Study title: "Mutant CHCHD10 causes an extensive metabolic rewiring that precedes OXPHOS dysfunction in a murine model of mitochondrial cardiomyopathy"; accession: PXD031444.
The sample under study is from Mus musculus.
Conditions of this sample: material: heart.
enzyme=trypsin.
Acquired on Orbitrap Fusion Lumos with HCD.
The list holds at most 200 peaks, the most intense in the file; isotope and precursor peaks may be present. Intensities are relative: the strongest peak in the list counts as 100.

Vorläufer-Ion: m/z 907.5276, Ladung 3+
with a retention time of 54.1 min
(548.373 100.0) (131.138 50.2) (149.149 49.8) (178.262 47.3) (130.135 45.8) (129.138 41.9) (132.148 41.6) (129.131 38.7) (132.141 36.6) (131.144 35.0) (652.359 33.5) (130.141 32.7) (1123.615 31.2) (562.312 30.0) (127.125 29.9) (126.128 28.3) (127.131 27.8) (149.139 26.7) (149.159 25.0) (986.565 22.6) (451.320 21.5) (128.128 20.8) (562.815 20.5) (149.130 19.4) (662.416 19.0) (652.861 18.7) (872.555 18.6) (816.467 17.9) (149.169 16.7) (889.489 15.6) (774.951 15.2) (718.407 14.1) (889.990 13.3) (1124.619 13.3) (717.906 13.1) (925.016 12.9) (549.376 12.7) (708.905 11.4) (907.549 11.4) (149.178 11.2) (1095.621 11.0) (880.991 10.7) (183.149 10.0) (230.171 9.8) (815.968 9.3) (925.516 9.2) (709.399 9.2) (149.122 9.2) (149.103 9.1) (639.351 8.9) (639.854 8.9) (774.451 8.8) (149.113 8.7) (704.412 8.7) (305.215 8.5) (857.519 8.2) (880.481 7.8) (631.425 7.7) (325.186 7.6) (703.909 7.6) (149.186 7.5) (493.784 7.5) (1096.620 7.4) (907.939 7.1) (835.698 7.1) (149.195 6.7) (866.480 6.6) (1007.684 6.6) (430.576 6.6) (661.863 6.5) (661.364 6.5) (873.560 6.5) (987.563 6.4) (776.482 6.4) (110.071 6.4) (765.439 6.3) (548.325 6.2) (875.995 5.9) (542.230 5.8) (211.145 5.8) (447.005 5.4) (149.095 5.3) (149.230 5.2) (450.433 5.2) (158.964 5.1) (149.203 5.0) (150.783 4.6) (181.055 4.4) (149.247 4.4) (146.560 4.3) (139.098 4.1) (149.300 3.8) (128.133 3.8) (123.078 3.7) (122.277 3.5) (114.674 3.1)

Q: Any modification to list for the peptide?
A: Yes, it has a TMTpro tag on the N-terminus and a TMTpro tag on K19.

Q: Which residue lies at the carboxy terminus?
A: It is lysine (K).

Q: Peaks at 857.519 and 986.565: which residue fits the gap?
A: Spacing 129.046 -> glutamate (E), residue mass 129.043.

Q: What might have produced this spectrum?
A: [+304.2071]-RVAPEEHPTLLTEAPLNPK[+304.2071] [0.99]

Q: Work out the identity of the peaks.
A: 110.07 [immonium H], 126.13 [reporter], 127.13 [reporter], 127.13 [reporter], 128.13 [reporter], 128.13 [reporter], 129.13 [reporter], 129.14 [reporter], 130.14 [reporter], 130.14 [reporter], 131.14 [reporter], 131.14 [reporter], 132.14 [reporter], 132.15 [reporter], 183.15 [int. PL-CO], 211.15 [int. PL], 305.22 [intact tag], 325.19 [int. PLN], 451.32 [y1], 493.78 [b6(2+)], 548.37 [y2], 549.38 [y2 iso1], 562.31 [b7(2+)], 562.82 [b7(2+) iso1], 631.43 [b3], 652.36 [b9-H2O(2+)], 652.86 [b9-H2O(2+) iso1], 661.36 [b9(2+)], 661.86 [b9(2+) iso1], 662.42 [y3], 708.91 [b10-H2O(2+)], 717.91 [b10(2+)], 718.41 [b10(2+) iso1], 765.44 [b11-H2O(2+)], 774.45 [b11(2+)], 774.95 [b11(2+) iso1], 815.97 [b12-H2O(2+)], 816.47 [b12-NH3(2+)], 857.52 [b5], 872.56 [y5], 873.56 [y5 iso1], 880.48 [b13-H2O(2+)], 880.99 [b13-NH3(2+)], 889.49 [b13(2+)], 889.99 [b13(2+) iso1], 925.02 [b14(2+)], 925.52 [b14(2+) iso1], 986.57 [b6], 987.56 [b6 iso1], 1095.62 [a7], 1096.62 [a7 iso1], 1123.62 [b7], 1124.62 [b7 iso1]

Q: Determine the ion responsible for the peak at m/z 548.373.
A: You are looking at y2 at m/z 548.373, which corresponds to the last 2 residues (PK), charge 1+.

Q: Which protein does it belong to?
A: Actin, alpha skeletal muscle (Acta1, P68134), residues 97 to 115 (other genes whose proteins hold it: 4).

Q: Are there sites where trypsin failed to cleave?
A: 1, located after R1.